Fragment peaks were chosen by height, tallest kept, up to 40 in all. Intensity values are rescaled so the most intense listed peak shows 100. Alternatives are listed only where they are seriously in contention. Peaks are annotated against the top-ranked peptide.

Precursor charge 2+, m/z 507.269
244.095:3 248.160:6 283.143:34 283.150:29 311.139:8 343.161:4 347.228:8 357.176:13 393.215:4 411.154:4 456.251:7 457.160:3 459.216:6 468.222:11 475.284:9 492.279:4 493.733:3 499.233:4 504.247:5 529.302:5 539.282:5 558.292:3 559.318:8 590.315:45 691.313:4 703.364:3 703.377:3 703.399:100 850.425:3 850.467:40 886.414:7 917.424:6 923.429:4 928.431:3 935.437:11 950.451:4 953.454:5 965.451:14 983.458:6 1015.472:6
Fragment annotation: 248.160 (y2 +TK), 347.228 (y3 +V), 475.284 (y4 +Q), 590.315 (y5 +D), 703.399 (y6 +L), 850.467 (y7 +F), 311.139 (b2 +YF), 283.143 (a2), 244.095 (int. DQ), 343.161 (int. DQV), 357.176 (int. LDQ), 504.247 (int. FLDQ)
First choice: YFLDQVTK, 99%
Calculated monoisotopic mass: 1012.5229 Da
Share of listed intensity explained: 61%
Organism: Caulobacter vibrioides
Order not fixed by the main ion series: T7-K8

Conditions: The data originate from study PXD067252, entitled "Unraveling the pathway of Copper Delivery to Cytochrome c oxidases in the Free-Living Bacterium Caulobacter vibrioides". The sample derives from Caulobacter vibrioides NA1000. The sample: strain: NA1000; material: whole cells. Digestion of the proteins employed trypsin. Data acquired on timsTOF Pro.